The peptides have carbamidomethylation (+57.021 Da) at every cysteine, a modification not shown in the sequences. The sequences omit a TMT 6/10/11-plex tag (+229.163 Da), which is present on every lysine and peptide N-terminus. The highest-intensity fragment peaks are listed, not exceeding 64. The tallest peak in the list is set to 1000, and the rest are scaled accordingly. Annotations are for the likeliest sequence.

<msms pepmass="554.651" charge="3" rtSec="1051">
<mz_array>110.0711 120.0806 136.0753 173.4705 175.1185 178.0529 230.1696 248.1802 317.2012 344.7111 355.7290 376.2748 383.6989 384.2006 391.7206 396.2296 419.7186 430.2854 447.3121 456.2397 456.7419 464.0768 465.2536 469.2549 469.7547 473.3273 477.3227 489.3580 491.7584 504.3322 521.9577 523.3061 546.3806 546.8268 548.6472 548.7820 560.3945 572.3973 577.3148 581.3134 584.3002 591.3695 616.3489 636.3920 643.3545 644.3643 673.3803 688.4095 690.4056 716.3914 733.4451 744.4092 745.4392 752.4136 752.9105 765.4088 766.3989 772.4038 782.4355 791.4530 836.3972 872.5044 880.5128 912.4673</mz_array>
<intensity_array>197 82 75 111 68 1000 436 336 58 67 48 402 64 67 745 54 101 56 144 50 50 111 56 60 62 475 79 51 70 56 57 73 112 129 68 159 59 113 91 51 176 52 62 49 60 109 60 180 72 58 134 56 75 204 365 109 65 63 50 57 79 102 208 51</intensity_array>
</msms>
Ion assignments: 376.2748 y1+ +K, 473.3273 y2+ +P, 636.3920 y3+ +Y, 733.4451 y4+ +P, 880.5128 y5+ +F, 673.3803 y9++, 317.2012 b1+ +S, 782.4355 b5+, 391.7206 b5++, 465.2536 b6++ +F, 765.4088 b5-NH3+, 912.4673 b6-NH3+, 456.7419 b6-NH3++, 548.6472 precursor-H2O+++, 120.0806 Imm-F, 136.0753 Imm-Y, 230.1696 intact tag
Putative peptide: SPRPDFPYPK (99%)
Modified residues: only the fixed ones; Formula: C73[13C]8H122N16[15N]2O19; Theoretical neutral mass: 1660.9343 Da; Intensity explained: 36%; Bonds covered: 6 of 9; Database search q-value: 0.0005; Neutral mass: 1660.931 Da

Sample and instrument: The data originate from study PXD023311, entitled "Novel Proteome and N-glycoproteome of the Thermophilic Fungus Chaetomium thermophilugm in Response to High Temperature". The sample was taken from Thermochaetoides thermophila. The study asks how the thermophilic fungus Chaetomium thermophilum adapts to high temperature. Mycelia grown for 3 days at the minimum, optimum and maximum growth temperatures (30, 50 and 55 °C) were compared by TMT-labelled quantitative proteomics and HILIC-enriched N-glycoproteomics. Experimental condition: strain: CGMCC 3.17990; material: mycelium; medium: CCM medium; time: 3 days growth; temperature: 30, 50 and 55 °C mixed in one TMT set; fraction: 18. The proteins were cleaved with trypsin. The instrument in this experiment was Q Exactive Plus; ions were fragmented by HCD.